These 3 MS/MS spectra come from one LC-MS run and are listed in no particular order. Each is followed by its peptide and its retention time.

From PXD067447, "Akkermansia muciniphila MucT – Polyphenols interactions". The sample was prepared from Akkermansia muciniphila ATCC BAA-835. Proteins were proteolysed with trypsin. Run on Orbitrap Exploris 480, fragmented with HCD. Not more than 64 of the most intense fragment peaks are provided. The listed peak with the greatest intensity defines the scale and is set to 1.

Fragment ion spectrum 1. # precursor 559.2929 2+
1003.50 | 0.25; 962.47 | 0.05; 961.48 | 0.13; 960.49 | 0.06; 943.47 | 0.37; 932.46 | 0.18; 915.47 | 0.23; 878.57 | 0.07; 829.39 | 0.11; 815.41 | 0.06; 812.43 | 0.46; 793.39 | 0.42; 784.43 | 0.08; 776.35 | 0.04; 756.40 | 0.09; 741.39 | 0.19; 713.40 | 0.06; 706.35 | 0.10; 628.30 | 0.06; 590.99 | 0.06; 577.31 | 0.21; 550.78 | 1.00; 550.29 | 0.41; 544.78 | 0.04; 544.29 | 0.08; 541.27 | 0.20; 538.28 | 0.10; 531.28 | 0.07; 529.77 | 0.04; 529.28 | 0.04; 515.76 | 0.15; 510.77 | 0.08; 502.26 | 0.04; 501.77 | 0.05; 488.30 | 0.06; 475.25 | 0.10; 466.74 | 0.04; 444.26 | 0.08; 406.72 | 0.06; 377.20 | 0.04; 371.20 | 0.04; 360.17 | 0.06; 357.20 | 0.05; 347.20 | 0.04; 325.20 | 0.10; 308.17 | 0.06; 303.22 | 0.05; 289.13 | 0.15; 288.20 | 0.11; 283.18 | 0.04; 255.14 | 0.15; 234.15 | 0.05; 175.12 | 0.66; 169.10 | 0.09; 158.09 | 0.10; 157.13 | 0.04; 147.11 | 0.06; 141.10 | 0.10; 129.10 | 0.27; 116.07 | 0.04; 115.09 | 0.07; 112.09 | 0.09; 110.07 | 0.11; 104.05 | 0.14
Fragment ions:
y1: 175.12
y3: 377.20
y5: 577.31
y6: 706.35
y7: 793.39
y8^2+: 475.25
y9^2+: 510.77
b2: 169.10
b3: 325.20
b5: 541.27
b6: 628.30
b7: 741.39
b8: 812.43
b8^2+: 406.72
b9: 943.47
y1-NH3: 158.09
y2-NH3: 289.13
y3-NH3: 360.17
y8-NH3: 932.46
y8-NH3^2+: 466.74
y9-NH3: 1003.50
b3-NH3: 308.17
a2: 141.10
a7: 713.40
a8: 784.43
a9: 915.47
precursor-H2O^2+: 550.29
precursor-NH3^2+: 550.78
immonium M: 104.05
immonium R-NH3: 112.09
ID: PARSESLAMR
Posterior probability: 0.99
RT: 10.4 min

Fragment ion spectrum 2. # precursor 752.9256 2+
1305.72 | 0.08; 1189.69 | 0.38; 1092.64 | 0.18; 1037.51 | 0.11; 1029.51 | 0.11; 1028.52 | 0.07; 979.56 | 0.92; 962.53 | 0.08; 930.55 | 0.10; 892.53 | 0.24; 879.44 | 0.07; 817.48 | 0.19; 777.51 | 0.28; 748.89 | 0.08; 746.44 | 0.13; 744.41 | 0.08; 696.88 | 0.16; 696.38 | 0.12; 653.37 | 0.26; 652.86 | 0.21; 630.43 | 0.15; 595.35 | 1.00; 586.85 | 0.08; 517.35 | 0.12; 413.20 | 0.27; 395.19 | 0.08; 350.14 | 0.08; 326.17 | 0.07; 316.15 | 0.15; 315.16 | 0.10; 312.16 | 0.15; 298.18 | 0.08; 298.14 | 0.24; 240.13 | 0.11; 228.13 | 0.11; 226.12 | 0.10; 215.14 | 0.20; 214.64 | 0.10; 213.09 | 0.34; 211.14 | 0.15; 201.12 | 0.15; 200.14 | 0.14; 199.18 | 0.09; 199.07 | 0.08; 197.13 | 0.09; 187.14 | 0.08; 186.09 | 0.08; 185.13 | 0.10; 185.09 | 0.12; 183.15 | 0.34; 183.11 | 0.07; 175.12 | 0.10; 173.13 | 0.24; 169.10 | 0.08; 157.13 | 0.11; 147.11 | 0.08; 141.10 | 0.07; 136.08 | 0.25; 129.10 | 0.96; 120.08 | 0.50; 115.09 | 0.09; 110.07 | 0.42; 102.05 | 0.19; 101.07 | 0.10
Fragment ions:
y1: 147.11
y4: 517.35
y5: 630.43
y6: 777.51
y7: 892.53
y8: 979.56
y9: 1092.64
y10: 1189.69
y10^2+: 595.35
y11^2+: 652.86
y12^2+: 696.38
b2: 201.12
b3: 316.15
b4: 413.20
y1-H2O: 129.10
y8-NH3: 962.53
b2-H2O: 183.11
b3-H2O: 298.14
b4-H2O: 395.19
a2: 173.13
precursor-NH3^2+: 744.41
int PI-CO: 183.15
int DP-CO: 185.09
int LT-CO: 187.14
int LT-H2O: 197.13
int PI: 211.14
int DP: 213.09
int LT: 215.14
int PIS: 298.18
int DPI: 326.17
immonium F: 120.08
y11^2+ isotope: 653.37
y12^2+ isotope: 696.88
ID: LSDPISDFLTRLK
Posterior probability: 0.99
RT: 47.2 min

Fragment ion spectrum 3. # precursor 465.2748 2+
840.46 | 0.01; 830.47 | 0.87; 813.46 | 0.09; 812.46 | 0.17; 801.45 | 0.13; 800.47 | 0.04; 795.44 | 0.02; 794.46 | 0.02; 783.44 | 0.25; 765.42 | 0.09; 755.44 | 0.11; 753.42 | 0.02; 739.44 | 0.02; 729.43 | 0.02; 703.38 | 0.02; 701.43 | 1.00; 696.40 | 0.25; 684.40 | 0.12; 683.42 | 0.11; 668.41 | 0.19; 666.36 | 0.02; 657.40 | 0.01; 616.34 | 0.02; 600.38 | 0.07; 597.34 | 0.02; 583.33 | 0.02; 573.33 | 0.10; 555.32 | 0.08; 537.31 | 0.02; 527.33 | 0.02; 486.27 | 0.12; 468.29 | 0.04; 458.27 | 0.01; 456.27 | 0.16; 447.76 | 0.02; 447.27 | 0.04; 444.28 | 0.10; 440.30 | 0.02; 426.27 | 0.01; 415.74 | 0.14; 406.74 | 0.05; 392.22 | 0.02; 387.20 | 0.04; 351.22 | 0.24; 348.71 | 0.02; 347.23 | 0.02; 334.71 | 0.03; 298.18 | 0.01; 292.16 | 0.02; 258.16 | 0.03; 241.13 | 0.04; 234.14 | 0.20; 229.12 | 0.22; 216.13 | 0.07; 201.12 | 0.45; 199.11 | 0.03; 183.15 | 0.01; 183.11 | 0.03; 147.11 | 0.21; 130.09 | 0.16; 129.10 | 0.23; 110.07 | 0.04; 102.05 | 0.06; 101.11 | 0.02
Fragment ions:
y1: 147.11
y2: 234.14
y3: 347.23
y4: 444.28
y5: 600.38
y6: 701.43
y6^2+: 351.22
y7: 830.47
y7^2+: 415.74
b2: 229.12
b4: 486.27
b5^2+: 292.16
b6: 696.40
b6^2+: 348.71
b7: 783.44
b7^2+: 392.22
y1-H2O: 129.10
y1-NH3: 130.09
y2-H2O: 216.13
y4-H2O: 426.27
y6-H2O: 683.42
y6-NH3: 684.40
y7-H2O: 812.46
y7-H2O^2+: 406.74
b7-H2O: 765.42
a2: 201.12
a4: 458.27
a6: 668.41
a7: 755.44
precursor-H2O^2+: 456.27
int TR: 258.16
int PLS: 298.18
int ETR: 387.20
int TRPL: 468.29
immonium K: 101.11
immonium E: 102.05
ID: VETRPLSK
Posterior probability: 0.99
RT: 9.8 min